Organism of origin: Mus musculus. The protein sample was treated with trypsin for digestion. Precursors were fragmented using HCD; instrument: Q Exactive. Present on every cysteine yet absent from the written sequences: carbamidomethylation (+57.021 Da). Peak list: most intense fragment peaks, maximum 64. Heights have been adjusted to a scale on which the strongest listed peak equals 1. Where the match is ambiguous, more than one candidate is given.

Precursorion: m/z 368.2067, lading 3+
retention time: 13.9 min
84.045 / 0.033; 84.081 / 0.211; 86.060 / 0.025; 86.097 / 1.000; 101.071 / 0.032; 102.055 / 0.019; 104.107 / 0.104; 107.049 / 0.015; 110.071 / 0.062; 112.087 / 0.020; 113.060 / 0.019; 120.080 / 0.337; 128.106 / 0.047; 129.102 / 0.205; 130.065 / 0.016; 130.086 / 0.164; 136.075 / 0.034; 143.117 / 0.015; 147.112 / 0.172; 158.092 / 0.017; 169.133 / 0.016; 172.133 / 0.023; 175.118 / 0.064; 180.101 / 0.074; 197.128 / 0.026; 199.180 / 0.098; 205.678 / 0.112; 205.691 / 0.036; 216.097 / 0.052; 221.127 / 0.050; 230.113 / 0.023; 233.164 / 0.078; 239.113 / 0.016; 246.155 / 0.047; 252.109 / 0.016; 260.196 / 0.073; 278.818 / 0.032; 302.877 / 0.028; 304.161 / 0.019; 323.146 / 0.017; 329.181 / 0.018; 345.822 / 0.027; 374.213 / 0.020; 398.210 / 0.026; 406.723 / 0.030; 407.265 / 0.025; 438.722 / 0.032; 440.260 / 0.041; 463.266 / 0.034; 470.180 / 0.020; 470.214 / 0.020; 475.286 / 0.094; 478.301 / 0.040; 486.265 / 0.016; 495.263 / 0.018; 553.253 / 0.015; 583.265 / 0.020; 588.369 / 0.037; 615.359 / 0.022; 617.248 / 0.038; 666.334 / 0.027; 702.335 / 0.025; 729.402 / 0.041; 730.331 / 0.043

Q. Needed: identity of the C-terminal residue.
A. Lysine (K).

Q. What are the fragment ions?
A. 147.112 (y(1)), 260.196 (y(2)), 407.265 (y(3)), 478.301 (y(4)), 615.359 (y(5)), 729.402 (y(6)), 438.722 (y(7) 2+), 495.263 (y(8) 2+), 374.213 (b(3)), 129.102 (y(1)-H2O), 130.086 (y(1)-NH3), 406.723 (y(7)-CH4SO 2+), 463.266 (y(8)-CH4SO 2+), 199.180 (a(2)), 252.109 (internal-NH), 323.146 (internal-NHA), 470.180 (internal-M[+15.9949]NHA), 470.214 (internal-NHAF), 84.081 (imm K-NH3), 86.097 (imm L/I), 110.071 (imm H), 120.080 (imm F)

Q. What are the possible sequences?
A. {"LLM[+15.9949]NHAFIK": "firm"}

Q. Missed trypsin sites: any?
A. The peptide contains none.

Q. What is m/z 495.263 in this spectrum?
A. The ion observed at m/z 495.263 is y(8) 2+. It represents the last 8 residues (LMNHAFIK), charge 2+.

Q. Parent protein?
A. Dual specificity mitogen-activated protein kinase kinase 2 (Map2k2, Q63932), residues 363 to 371.